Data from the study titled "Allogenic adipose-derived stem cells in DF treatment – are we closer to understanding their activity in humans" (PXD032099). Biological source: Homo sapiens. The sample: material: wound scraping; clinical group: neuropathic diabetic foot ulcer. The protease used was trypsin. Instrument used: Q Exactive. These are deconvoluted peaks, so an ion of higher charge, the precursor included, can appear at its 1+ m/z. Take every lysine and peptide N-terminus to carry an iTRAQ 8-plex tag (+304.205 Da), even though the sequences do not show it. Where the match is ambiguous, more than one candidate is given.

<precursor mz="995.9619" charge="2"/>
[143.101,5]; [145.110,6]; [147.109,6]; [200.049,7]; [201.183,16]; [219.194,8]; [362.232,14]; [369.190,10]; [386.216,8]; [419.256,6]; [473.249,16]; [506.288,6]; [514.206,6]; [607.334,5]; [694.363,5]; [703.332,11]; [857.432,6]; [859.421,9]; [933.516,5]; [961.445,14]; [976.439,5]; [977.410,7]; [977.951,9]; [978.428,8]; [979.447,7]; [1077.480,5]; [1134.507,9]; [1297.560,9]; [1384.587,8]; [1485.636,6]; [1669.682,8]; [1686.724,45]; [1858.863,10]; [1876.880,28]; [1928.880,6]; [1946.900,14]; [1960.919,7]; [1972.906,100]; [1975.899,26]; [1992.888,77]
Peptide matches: {"GGSTSYGTGSETESPRN": "99%"}
Mods: only the fixed ones; Molecular formula: C73[13C]7H127N24[15N]O34; Calculated mass: 1989.9182 Da; Precursor error: -4.5 ppm; Share of listed intensity explained: 25%; Backbone bonds with an ion: 12 of 16; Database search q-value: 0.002; Protein: Fibrinogen alpha chain (FGA, P02671); Protein positions: 272-288; Neutral mass: 1989.909 Da; Termini: one end was not made by the enzyme; Order not shown by the fragments: G9-E11, T12-E13, P15-R16
Annotated peaks: 386.216 y3, 473.249 y4, 703.332 y6, 976.439 y9, 1077.480 y10, 1134.507 y11, 1297.560 y12, 1384.587 y13, 1485.636 y14, 362.232 b1, 419.256 b2, 506.288 b3, 607.334 b4, 694.363 b5, 857.432 b6, 1858.863 b16, 369.190 y3-NH3